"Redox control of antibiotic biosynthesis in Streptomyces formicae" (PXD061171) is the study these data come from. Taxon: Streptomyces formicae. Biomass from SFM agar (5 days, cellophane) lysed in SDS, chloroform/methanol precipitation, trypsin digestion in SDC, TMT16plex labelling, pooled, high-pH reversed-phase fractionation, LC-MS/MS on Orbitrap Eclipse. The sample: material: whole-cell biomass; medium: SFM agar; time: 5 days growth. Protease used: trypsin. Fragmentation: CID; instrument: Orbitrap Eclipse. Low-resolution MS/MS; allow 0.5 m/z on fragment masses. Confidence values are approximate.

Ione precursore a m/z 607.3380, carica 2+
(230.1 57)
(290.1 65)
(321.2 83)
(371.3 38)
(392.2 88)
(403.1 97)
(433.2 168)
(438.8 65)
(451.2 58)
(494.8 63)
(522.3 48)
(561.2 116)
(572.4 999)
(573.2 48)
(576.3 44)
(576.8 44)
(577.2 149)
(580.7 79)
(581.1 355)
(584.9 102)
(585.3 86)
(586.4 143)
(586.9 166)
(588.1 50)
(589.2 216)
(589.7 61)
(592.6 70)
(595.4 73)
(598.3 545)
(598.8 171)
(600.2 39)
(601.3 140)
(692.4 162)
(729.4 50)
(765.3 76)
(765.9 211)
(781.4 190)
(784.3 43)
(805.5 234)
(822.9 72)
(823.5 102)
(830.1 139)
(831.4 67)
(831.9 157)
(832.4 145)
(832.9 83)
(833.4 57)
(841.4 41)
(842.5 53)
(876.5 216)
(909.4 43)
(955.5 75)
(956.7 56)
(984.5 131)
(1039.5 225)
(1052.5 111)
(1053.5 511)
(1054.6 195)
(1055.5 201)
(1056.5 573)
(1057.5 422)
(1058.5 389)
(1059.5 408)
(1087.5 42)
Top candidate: (tmtpro)-QGAMIAYR
Confidence: 99%
Modified residues: a TMTpro tag on the N-terminus | Error: +0.4 ppm | Matched intensity: 21% | Cleavages seen: 6 of 7 | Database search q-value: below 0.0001 | Source protein: DUF124 domain-containing protein (KY5_2630, A0A291Q7X9) | Protein positions: 40-47 | Organism: Streptomyces formicae | Order taken from the database: G2-A3
Fragment annotation:
m/z 522.3: y4
m/z 781.4: y7 +GAM
m/z 433.2: b1 +(tmtpro)-Q
m/z 561.2: b3 +GA
m/z 692.4: b4 +M
m/z 805.5: b5 +I
m/z 876.5: b6 +A
m/z 1039.5: b7 +Y
m/z 321.2: y2-NH3
m/z 392.2: y3-NH3
m/z 598.3: p-H2O++